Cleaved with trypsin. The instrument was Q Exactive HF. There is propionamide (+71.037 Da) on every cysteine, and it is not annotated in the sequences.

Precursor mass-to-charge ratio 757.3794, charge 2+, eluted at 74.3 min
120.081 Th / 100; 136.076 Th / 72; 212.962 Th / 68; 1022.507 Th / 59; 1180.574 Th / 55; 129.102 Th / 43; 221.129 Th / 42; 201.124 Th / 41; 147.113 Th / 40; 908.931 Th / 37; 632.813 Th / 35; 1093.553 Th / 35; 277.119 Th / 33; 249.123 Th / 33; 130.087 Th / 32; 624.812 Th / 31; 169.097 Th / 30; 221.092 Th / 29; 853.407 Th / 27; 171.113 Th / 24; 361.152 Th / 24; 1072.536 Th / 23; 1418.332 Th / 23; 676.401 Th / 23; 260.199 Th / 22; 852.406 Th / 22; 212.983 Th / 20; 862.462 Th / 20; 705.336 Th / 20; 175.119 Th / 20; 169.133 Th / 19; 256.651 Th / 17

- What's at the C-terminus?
  K (lysine).

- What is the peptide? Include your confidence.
  YGLSAGIFTNDIDK
Posterior probability: 99%

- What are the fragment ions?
  * 120.081 = immonium F
* 136.076 = immonium Y
* 1022.507 = y9
* 1180.574 = y11
* 129.102 = y1-H2O
* 221.129 = int. FT-CO
* 201.124 = int. LS
* 147.113 = y1
* 1093.553 = y10
* 249.123 = int. FT
* 130.087 = y1-NH3
* 221.092 = b2
* 171.113 = int. GL
* 852.406 = y7
* 705.336 = y6

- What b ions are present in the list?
  b2.

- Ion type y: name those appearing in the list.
  y1, y6, y7, y9, y10 and y11.

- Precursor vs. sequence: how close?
  -1.2 ppm, based on a calculated m/z of 757.3803.

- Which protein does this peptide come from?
  Aldehyde dehydrogenase 1A1 (ALDH1A1, P48644), residues 426 to 439.